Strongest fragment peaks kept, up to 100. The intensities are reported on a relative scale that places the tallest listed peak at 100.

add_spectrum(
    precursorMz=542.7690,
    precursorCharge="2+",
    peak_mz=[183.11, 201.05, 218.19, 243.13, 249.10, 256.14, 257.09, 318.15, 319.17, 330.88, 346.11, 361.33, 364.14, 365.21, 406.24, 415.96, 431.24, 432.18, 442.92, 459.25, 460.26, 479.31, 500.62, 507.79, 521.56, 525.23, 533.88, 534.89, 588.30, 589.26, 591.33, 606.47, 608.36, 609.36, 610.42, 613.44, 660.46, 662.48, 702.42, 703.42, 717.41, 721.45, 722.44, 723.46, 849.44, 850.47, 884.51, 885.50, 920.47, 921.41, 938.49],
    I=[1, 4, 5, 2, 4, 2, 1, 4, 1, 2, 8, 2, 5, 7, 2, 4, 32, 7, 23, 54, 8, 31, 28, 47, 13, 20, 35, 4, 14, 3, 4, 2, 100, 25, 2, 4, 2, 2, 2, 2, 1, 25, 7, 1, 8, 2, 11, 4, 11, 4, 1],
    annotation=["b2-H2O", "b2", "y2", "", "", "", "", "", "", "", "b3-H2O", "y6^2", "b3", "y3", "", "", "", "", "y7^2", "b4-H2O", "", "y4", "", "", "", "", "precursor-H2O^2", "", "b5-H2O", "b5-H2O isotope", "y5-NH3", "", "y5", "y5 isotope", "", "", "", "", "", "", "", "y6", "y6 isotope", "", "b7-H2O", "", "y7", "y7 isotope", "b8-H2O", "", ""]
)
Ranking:
  EAYIENFAK (99%)
Modifications: none | Formula: C50H73N11O16 | Monoisotopic mass: 1083.5237 Da | Matched intensity: 65% | Bonds covered: 6 of 8 | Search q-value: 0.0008 | Protein: SWI/SNF global transcription activator complex subunit SWP82 (SWP82, P43554) | Position in protein: 287-295 | Taxon: Saccharomyces cerevisiae | Neutral mass: 1083.523 Da

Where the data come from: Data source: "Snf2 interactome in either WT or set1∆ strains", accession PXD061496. The sample was taken from Saccharomyces cerevisiae. The sample: material: Snf2-GFP affinity purification; extract: GFP nanobody pull-down, in-gel trypsin digest. The protease here was trypsin. The measurements were made on Orbitrap Fusion. Expect fragment mass errors of up to 0.5 m/z.